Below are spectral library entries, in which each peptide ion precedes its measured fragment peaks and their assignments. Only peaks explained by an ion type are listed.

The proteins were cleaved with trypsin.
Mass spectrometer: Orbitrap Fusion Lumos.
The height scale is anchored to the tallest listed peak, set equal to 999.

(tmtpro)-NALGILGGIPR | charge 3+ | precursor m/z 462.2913
255.145 [221] [y2-17]
272.171 [85] [y2]
419.257 [194] [b1]
442.277 [185] [y4]
490.294 [470] [b2]
499.298 [873] [y5]
575.382 [31] [a3]
603.378 [168] [b3]
612.382 [423] [y6]
660.399 [999] [b4]
773.482 [194] [b5]
782.485 [152] [y8]
Certainty: very strong, 99%

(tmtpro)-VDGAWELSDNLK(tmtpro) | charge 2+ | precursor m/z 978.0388
305.215 [362] [whole tag]
404.283 [943] [b1]
451.320 [999] [y1]
516.247 [274] [int. WELS]
519.308 [858] [b2]
564.403 [346] [y2]
619.372 [316] [a4]
647.367 [766] [b4]
678.449 [730] [y3]
833.444 [389] [b5]
880.501 [472] [y5]
962.489 [540] [b6]
993.589 [463] [y6]
1075.565 [386] [b7]
1277.641 [447] [b9]
1391.671 [357] [b10]
1436.782 [424] [y10]
Certainty: very strong, 99%

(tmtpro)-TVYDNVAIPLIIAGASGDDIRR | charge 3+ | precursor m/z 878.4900
175.118 [236] [y1]
183.149 [113] [int. IP-28]
211.143 [254] [int. IP]
222.655 [112] [y3(2+)]
230.076 [56] [int. DN]
279.098 [86] [int. YD]
280.168 [220] [y4(2+)]
324.227 [389] [int. IPL]
393.139 [108] [int. YDN]
406.259 [139] [b1]
444.302 [251] [y3]
505.329 [462] [b2]
508.343 [62] [int. PLIIA]
509.257 [55] [y10(2+)]
542.302 [63] [y4-17]
559.329 [280] [y4]
565.796 [98] [y11(2+)]
622.339 [70] [y12(2+)]
668.392 [303] [b3]
727.406 [520] [y14(2+)]
727.908 [718] [y14(2+) M+1]
783.418 [551] [b4]
783.945 [70] [y15(2+)]
872.818 [99] [prec-17(3+)]
897.460 [999] [b5]
926.020 [188] [y18(2+)]
926.523 [334] [y18(2+) M+1]
928.462 [76] [y9-18]
946.465 [167] [y9]
996.529 [376] [b6]
999.495 [84] [y10-18]
1000.482 [104] [y10-17]
1017.502 [222] [y10]
1067.564 [852] [b7]
1112.566 [62] [y11-18]
1113.570 [152] [y11-17]
1130.585 [144] [y11]
1180.649 [457] [b8]
1435.796 [118] [y14-18]
1436.790 [383] [y14-17]
1453.811 [354] [y14]
1454.812 [360] [y14 M+1]
Certainty: very strong, 99%